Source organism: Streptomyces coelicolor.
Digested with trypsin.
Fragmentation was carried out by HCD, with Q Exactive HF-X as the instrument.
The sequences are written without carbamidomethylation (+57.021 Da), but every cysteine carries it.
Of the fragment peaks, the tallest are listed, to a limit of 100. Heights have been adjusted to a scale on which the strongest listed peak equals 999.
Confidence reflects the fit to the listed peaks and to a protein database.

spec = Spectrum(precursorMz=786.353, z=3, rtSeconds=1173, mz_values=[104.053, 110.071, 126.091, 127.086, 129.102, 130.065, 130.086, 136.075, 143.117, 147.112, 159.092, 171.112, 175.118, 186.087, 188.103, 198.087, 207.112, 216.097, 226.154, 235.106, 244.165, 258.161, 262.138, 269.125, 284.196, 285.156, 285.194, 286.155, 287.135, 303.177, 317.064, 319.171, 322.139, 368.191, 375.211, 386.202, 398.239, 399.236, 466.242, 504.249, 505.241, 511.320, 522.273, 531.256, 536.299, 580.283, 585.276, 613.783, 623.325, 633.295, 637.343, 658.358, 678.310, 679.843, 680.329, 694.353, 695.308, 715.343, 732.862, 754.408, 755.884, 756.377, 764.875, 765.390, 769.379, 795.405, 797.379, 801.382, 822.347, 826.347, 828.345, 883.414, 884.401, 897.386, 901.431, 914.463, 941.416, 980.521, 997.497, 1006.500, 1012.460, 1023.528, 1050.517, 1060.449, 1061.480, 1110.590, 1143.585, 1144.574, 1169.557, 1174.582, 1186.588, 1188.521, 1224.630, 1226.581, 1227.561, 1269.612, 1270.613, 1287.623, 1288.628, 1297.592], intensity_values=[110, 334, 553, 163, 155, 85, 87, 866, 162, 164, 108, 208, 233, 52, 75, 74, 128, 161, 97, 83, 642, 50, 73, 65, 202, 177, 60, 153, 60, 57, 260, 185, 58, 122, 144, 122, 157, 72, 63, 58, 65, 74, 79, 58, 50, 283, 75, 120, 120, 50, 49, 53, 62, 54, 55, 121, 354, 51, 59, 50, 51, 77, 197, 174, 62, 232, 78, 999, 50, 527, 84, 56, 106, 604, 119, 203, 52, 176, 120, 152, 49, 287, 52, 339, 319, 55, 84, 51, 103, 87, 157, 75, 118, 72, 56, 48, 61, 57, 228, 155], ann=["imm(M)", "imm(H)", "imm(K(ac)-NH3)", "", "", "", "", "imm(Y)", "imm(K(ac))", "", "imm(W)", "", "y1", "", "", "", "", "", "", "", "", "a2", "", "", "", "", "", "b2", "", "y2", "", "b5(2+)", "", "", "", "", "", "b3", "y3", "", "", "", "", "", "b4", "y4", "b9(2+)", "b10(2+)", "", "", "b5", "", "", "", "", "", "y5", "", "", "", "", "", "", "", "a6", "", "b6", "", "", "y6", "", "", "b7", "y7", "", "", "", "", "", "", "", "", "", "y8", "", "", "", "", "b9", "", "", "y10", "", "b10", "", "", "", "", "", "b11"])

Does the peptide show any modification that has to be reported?
Affirmative: acetylation on K8.

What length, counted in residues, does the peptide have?
The peptide has 19 residues.

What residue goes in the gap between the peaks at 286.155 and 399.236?
The separation is 113.081, consistent with leucine or isoleucine (L/I) at residue mass 113.084.

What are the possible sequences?
VWLHTCSK[+42.0106]DGAYAMDNYQR, secure, 99%